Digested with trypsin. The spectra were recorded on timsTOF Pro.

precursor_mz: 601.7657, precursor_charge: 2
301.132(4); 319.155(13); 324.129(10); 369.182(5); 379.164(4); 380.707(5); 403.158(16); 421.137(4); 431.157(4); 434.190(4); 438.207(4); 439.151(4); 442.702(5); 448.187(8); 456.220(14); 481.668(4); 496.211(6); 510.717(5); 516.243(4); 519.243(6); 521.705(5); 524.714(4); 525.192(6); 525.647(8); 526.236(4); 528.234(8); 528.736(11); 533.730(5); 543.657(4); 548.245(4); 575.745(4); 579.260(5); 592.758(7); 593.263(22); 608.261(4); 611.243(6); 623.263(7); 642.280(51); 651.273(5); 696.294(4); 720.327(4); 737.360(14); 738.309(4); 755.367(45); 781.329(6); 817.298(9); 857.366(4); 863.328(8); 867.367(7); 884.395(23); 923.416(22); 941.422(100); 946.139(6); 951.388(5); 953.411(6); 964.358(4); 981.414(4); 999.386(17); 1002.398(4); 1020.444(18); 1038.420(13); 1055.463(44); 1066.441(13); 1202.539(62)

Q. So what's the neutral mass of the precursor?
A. Computed: 1201.517 Da. Method: (m/z − 1.00728) × 2.

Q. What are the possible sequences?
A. FNGELGEHDGK
Est. probability: 0.90
Close rivals: none in contention

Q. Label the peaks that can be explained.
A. {"y3+": 319.155, "y4+": 456.220, "y6+": 642.280, "y7+": 755.367, "y9+": 941.422, "y10+": 1055.463, "y10++": 528.234, "b4+": 448.187, "b8+": 884.395, "b8++": 442.702, "y4-H2O+": 438.207, "y7-H2O+": 737.360, "y7-H2O++": 369.182, "y9-H2O+": 923.416, "y10-H2O++": 519.243, "b3-H2O+": 301.132, "b4-NH3+": 431.157, "b8-NH3+": 867.367, "b8-NH3++": 434.190, "b9-H2O+": 981.414, "b10-H2O+": 1038.420, "precursor-NH3++": 593.263, "precursor+": 1202.539, "int GEH": 324.129}

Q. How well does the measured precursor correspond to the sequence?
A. The theoretical value, m/z 601.7755, yields a relative error of -16.2 ppm.

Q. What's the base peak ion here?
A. The annotation at m/z 941.422 is y9+, which stands for the last 9 residues (GELGEHDGK), charge 1+.